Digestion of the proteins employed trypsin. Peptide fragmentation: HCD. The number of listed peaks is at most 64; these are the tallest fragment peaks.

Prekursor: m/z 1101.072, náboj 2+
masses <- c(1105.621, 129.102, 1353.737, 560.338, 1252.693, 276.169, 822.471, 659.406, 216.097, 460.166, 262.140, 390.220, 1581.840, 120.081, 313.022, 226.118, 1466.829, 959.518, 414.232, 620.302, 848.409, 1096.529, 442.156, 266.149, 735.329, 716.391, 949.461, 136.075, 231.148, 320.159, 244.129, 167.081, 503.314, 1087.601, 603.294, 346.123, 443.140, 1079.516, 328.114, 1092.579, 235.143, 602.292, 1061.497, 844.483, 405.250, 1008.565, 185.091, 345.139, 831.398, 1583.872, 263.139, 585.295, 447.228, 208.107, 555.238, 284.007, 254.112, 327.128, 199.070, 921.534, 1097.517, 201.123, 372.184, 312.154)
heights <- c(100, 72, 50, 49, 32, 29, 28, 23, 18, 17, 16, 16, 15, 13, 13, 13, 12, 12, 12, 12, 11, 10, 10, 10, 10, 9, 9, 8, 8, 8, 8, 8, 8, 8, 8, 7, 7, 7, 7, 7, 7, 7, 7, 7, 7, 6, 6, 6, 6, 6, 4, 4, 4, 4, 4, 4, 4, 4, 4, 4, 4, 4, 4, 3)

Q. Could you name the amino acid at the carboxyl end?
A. Lysine, symbol K.

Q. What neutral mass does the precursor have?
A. 2200.129 Da, the result of (m/z minus 1.00728) times 2.

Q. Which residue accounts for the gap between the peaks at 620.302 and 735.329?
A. For a gap of 115.027, the match is aspartate (D), with residue mass 115.027.

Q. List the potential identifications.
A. FKNTEDITFPSVYVGLKDK
How sure: 99%
Could also be: none

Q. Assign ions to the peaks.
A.
1105.621	y10
129.102	y1-H2O
1353.737	y12
560.338	y5
1252.693	y11
276.169	b2
822.471	y7
659.406	y6
216.097	int NT
460.166	int NTED
262.140	y2
390.220	b3
1581.840	y14
120.081	imm. F
1466.829	y13
414.232	int GLKD
620.302	b5
848.409	b7
1096.529	b9
735.329	b6
949.461	b8
136.075	imm. Y
320.159	int YVG
244.129	y2-H2O
167.081	int PS-H2O
503.314	y4
1087.601	y10-H2O
346.123	int TED
1079.516	b9-NH3
328.114	int TED-H2O
1092.579	prec-NH3²⁺
235.143	int VY-CO
602.292	b5-H2O
1008.565	y9
185.091	int PS
345.139	int NTE
831.398	b7-NH3
263.139	int VY
327.128	int NTE-H2O
921.534	y8